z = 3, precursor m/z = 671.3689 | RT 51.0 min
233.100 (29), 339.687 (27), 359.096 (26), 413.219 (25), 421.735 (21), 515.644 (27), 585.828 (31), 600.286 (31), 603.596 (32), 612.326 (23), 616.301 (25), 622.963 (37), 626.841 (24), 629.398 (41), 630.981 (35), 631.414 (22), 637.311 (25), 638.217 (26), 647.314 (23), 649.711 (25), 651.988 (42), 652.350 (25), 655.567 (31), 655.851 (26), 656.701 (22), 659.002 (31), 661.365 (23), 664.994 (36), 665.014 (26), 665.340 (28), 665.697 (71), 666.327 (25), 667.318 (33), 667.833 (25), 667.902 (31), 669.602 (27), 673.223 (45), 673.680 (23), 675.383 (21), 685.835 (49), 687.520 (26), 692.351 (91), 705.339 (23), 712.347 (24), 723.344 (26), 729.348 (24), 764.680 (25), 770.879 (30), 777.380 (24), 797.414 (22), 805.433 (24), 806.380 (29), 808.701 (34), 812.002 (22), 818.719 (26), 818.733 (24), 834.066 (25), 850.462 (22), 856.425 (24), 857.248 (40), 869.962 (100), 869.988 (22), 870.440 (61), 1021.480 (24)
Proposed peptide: LREWTRPESLDLLEVR (prob. 90%)
Theoretical neutral mass: 2011.0851 Da
Mass error: -0.1 ppm
Bond coverage: 4 of 15
Peaks accounted for: 413.219 b6-NH3^2 | 421.735 b6^2 | 585.828 y10^2 | 629.398 y5 | 665.697 precursor-NH3^3 | 692.351 b11^2 | 805.433 b13^2 | 869.962 b14^2

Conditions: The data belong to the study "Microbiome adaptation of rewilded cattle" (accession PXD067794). Organism(s): Bos taurus. The study examines the gut microbiome of a herd of rewilded cattle foraging on forest plants, grasses and seaweeds, using metagenomics, metaproteomics and plant DNA sequencing. Faecal samples from one collection period were analysed by metaproteomics to see which forages are digested and how microbial functions look. Recorded for this sample: material: feces; setting: rewilded free-ranging herd, forest and coastal foraging; extract: microbial cell protein, in-gel tryptic digest. Proteolytic enzyme: trypsin. Tandem mass spectra were obtained on timsTOF Pro.